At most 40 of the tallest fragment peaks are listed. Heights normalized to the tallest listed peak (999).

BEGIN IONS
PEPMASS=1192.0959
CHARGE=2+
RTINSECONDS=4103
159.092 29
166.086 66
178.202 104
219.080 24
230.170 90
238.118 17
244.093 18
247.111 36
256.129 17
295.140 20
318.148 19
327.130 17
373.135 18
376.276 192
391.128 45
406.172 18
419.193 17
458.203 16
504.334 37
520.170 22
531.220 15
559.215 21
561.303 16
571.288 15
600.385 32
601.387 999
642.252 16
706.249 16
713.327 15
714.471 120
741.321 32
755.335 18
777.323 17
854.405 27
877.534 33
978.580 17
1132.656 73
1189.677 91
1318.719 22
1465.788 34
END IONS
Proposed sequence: VM[+15.9949]AGDEWLFEGPGTYIPQK[+229.1629] (very high, 99%)
Mods: oxidation on M2 and a TMT 6/10/11-plex tag on K19; Chemical formula: C107[13C]4H164N23[15N]O32S; Monoisotopic mass: 2382.1769 Da; Error: +0.2 ppm; Intensity explained: 82%; Species: Mus musculus
Labelled peaks:
m/z 159.09: imm. W
m/z 219.08: int(M[+15.9949]A)
m/z 230.17: cleaved tag
m/z 238.12: int(PGT-H2O)
m/z 244.09: int(AGD)
m/z 247.11: b2
m/z 256.13: int(PGT)
m/z 318.15: b3
m/z 373.14: int(AGDE)
m/z 376.28: y1
m/z 391.13: int(M[+15.9949]AGD)
m/z 419.19: int(PGTY)
m/z 504.33: y2
m/z 601.39: y3
m/z 714.47: y4
m/z 741.32: b7-CH4SO
m/z 854.41: b8-CH4SO
m/z 877.53: y5
m/z 978.58: y6
m/z 1132.66: y8
m/z 1189.68: y9
m/z 1318.72: y10
m/z 1465.79: y11

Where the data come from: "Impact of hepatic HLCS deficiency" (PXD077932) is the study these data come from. The sample was sourced from Mus musculus. Conditions of this sample: run type: fraction series; material: liver; genotype: Hlcs floxed; time: 24 h fasted; tmt mix: eGFP-injected control and iCre-injected Hlcs liver knockout; fraction: 13. Proteolysis: trypsin. Mass spectrometer: Orbitrap Fusion Lumos. Fragmentation method: HCD.